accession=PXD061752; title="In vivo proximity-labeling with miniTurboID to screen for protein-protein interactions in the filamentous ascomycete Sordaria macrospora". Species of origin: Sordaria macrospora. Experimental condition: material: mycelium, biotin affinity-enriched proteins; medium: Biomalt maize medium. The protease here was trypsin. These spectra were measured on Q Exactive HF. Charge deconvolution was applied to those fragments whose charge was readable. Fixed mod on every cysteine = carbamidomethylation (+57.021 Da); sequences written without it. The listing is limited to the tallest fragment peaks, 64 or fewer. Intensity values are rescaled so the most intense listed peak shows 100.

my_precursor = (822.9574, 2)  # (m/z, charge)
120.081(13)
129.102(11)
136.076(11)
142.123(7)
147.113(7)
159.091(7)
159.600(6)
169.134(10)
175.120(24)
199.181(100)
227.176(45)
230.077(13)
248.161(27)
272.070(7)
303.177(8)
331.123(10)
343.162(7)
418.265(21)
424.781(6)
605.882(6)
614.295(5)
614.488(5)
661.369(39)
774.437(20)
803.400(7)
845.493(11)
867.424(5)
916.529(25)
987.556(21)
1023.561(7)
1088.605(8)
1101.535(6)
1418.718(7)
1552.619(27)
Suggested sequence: LINDTTAAALGWGITK
Conf.: 90%
Runners-up: -
Chemical formula: C74H121N19O23; Monoisotopic mass: 1643.8883 Da; Error: +7.3 ppm; Share of listed intensity explained: 72%; Bond coverage: 10 of 15; Protein match: Heat shock protein Hsp88 (SMACR_01721, A0A8S8ZYJ1); Location: 169-184; Organism: Sordaria macrospora; Precursor neutral mass: 1643.900 Da; Order not fixed by the main ion series: N3-T5, G11-W12, G13-I14
Assigned peaks:
120.081(13) ?
129.102(11) y1-H2O
136.076(11) ?
142.123(7) ?
147.113(7) y1
159.091(7) W immonium
159.600(6) ?
169.134(10) ?
175.120(24) ?
199.181(100) a2
227.176(45) b2
230.077(13) internal-ND
248.161(27) y2
272.070(7) ?
303.177(8) ?
331.123(10) internal-NDT
343.162(7) internal-IND
418.265(21) y4
424.781(6) ?
605.882(6) ?
614.295(5) ?
614.488(5) ?
661.369(39) y6
774.437(20) y7
803.400(7) ?
845.493(11) y8
867.424(5) ?
916.529(25) y9
987.556(21) y10
1023.561(7) b11-H2O
1088.605(8) y11
1101.535(6) ?
1418.718(7) y14
1552.619(27) ?